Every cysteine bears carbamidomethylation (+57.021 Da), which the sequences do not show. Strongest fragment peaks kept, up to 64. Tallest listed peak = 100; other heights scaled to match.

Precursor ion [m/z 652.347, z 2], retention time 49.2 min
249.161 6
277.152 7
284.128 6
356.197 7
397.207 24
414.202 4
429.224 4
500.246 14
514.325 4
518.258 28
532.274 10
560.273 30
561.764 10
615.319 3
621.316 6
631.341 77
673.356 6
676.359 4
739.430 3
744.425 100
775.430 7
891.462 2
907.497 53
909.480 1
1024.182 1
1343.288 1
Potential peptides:
- (-17.03)-QTALYLLENGAK 90%
PTMs: cyclisation to pyroglutamate on the N-terminus | Theoretical neutral mass: 1302.6820 Da | Intensity explained: 84% | Bonds covered: 5 of 11 | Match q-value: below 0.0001 | Source protein: Ankyrin repeat (SAMN05444388_10891, A0A1M5RDK0) | Order not shown by the fragments: Q1-A3, E8-K12
Fragment annotation: 518.26 -> y5 | 631.34 -> y6 +L | 744.43 -> y7 +L | 907.50 -> y8 +Y | 284.13 -> b3 +(-17.03)-QTA | 397.21 -> b4 +L | 560.27 -> b5 +Y | 673.36 -> b6 +L | 500.25 -> y5-H2O | 532.27 -> a5 | 414.20 -> int LENG

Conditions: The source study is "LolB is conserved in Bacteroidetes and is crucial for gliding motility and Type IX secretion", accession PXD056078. Sample organism: Flavobacterium johnsoniae. Proteins were cut into peptides with trypsin. Analysis was carried out on timsTOF Pro.